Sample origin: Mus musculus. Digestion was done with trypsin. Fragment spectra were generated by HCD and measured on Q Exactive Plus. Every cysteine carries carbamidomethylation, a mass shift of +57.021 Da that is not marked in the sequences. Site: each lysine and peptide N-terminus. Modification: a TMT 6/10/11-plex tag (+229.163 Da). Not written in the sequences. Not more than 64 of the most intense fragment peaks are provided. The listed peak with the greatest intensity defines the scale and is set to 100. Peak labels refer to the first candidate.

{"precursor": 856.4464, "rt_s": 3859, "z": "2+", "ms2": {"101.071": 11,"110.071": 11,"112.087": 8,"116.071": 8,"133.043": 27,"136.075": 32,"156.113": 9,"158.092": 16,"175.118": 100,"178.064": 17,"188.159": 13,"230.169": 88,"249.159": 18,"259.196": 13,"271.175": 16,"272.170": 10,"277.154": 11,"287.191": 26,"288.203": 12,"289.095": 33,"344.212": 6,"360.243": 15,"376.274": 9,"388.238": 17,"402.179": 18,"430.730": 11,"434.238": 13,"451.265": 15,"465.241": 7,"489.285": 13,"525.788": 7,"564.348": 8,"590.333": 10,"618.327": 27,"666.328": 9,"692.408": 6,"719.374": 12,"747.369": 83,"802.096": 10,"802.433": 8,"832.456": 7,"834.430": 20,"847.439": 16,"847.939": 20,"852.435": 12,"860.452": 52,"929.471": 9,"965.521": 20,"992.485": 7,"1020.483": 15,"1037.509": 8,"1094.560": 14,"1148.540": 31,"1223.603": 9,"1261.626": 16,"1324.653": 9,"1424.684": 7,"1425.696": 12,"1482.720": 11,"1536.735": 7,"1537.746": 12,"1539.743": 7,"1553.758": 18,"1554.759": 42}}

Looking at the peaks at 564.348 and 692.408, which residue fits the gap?
The peaks are 128.060 apart, matching glutamine (Q) with residue mass 128.059.

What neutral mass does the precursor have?
1710.878 Da, from (m/z − 1.00728) × 2.

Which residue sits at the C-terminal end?
Arginine, i.e. R.

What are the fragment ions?
175.118: y1 +R, 288.203: y2 +L, 451.265: y3 +Y, 564.348: y4 +I, 692.408: y5 +Q, 852.435: y6 +C, 965.521: y7 +I, 1094.560: y8 +E, 1223.603: y9 +E, 1324.653: y10 +T, 1425.696: y11 +T, 287.191: b1 +G, 388.238: b2 +T, 489.285: b3 +T, 618.327: b4 +E, 747.369: b5 +E, 860.452: b6 +I, 1020.483: b7 +C, 1148.540: b8 +Q, 1261.626: b9 +I, 1424.684: b10 +Y, 158.092: y1-NH3, 271.175: y2-NH3, 434.238: y3-NH3, 259.196: a1, 360.243: a2, 590.333: a4, 719.374: a5, 832.456: a6, 992.485: a7, 847.439: p-H2O 2+, 847.939: p-NH3 2+, 249.159: internal IY-CO, 277.154: internal IY, 289.095: internal CQ, 402.179: internal ICQ, 101.071: Q immonium, 112.087: R-NH3 immonium, 133.043: C(cam) immonium, 136.075: Y immonium, 230.169: tag ion

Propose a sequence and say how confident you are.
GTTEEICQIYLR (99%)

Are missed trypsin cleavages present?
Zero.

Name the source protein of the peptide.
Eukaryotic translation initiation factor 3 subunit C (Eif3c, Q8R1B4), residues 492 to 503.